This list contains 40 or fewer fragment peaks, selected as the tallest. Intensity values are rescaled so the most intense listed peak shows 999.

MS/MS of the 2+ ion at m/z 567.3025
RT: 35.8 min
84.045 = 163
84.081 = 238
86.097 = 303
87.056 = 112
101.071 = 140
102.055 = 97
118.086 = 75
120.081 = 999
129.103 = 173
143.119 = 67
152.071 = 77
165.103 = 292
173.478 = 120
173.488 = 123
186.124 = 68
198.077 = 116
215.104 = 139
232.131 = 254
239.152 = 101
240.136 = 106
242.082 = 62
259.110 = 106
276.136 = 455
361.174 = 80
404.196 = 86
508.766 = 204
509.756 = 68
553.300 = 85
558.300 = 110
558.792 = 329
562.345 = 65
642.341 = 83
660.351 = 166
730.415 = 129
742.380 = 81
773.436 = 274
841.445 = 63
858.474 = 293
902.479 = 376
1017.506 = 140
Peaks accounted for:
- y1 +V, 118.086
- y2 +N, 232.131
- y3 +E, 361.174
- y6 +KQI, 730.415
- y7 +Q, 858.474
- b2 +FQ, 276.136
- b3 +Q, 404.196
- b5 +KQ, 660.351
- b6 +I, 773.436
- b7 +E, 902.479
- b8^2+ +N, 508.766
- y2-NH3, 215.104
- y7-NH3, 841.445
- b2-NH3, 259.110
- b5-H2O, 642.341
- precursor-H2O^2+, 558.300
- precursor-NH3^2+, 558.792
- Imm-E-H2O, 84.045
- Imm-K-NH3, 84.081
- Imm-L/I, 86.097
- Imm-N, 87.056
- Imm-Q, 101.071
- Imm-E, 102.055
- Imm-F, 120.081
What it could be:
1. FQQKQIENV	very high, 99%
Mods: none | Precursor mass error: +2.4 ppm | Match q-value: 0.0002 | Protein: Eukaryotic translation initiation factor 2 subunit 2 (EIF2S2, P20042) | Residues: 262-270 | Order not shown by the fragments: F1-Q2, K4-Q5

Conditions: The sample originates from Homo sapiens. Conditions of this sample: run type: fraction series; strain: SK-N-MC expressing HLA-A*02:01; material: cells; health: Ewing sarcoma; treatment: interferon gamma; dose: 100 IU/mL; time: 24 h; extract: HLA class I peptides (bb7.2 immunoprecipitation); fraction: 2. Enzyme: none (no digestion step). Instrument and fragmentation method: Orbitrap Fusion, HCD.